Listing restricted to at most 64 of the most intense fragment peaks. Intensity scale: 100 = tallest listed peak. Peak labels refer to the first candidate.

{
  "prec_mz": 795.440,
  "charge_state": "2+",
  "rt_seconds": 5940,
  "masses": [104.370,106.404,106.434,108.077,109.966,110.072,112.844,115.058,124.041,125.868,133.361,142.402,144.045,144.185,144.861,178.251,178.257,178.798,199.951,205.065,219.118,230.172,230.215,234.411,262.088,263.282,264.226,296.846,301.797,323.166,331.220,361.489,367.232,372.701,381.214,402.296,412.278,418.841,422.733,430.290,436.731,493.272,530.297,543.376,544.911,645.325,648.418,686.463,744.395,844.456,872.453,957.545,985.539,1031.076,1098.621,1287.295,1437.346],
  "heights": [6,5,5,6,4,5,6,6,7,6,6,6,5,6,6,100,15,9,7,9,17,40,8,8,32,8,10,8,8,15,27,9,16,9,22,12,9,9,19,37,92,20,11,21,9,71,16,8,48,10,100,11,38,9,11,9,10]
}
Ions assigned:
367.23,b1 +(tmt)-H
530.30,b2 +Y
645.33,b3 +D
744.40,b4 +V
872.45,b5 +Q
985.54,b6 +L
493.27,b6++
1098.62,b7 +I
844.46,a5
957.55,a6
262.09,internal GGM(ox)
110.07,immonium H
230.17,whole tag
Interpretation: (tmt)-HYDVQLIGGM(ox)VL (firm)
Monoisotopic mass: 1588.8486 Da | Explained intensity: 40% | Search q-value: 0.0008 | Source protein: Protein translocase subunit SecA (secA, Q24MT3) | Species: Desulfitobacterium hafniense | Termini: one end was not made by the enzyme | Residues whose order the peaks leave open: G8-L12

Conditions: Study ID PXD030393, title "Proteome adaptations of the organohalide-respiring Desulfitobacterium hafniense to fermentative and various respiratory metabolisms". The sample comes from Desulfitobacterium hafniense DCB-2. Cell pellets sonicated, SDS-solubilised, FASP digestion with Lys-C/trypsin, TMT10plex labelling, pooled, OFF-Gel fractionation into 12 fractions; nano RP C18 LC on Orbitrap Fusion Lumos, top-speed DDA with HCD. Protein cleavage by trypsin. Instrument: Orbitrap Fusion Lumos; fragmentation: HCD.